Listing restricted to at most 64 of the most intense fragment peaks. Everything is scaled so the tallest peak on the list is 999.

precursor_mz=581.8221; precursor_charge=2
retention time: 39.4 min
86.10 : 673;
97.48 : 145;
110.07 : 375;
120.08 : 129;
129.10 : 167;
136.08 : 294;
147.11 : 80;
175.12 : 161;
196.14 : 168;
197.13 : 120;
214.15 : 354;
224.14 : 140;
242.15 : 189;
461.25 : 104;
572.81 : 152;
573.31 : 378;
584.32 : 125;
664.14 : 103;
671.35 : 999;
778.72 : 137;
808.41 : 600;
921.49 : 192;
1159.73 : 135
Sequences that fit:
1. QLLHSFYVR (0.99)
Precursor error: +0.1 ppm; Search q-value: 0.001; Source protein: PiggyBac transposable element-derived protein domain-containing protein (GSPATT00012475001, A0D1N4); Observed mass: 1161.630 Da; Order not fixed by the main ion series: Q1-L2, F6-V8
Peak identities:
Imm-L/I 86.10
Imm-H 110.07
Imm-F 120.08
Imm-Y 136.08
y1 175.12
a2 214.15
b2-18 224.14
b2 242.15
y7^2+ 461.25
precursor-18^2+ 572.81
precursor-17^2+ 573.31
y4 584.32
y5 671.35
y6 808.41
y7 921.49

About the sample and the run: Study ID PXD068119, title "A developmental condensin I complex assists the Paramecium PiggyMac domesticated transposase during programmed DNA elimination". The biological source of the sample is Paramecium tetraurelia. The study asks how the Paramecium PiggyMac (Pgm) domesticated transposase and its PgmL partners are targeted during programmed DNA elimination. Proximity labelling proteomes of Pgm and PgmL4a revealed condensin I subunits, and immunoprecipitations of a developmental condensin tested its physical links to the cleavage machinery. Digested with trypsin. Instrument of acquisition: timsTOF Pro 2.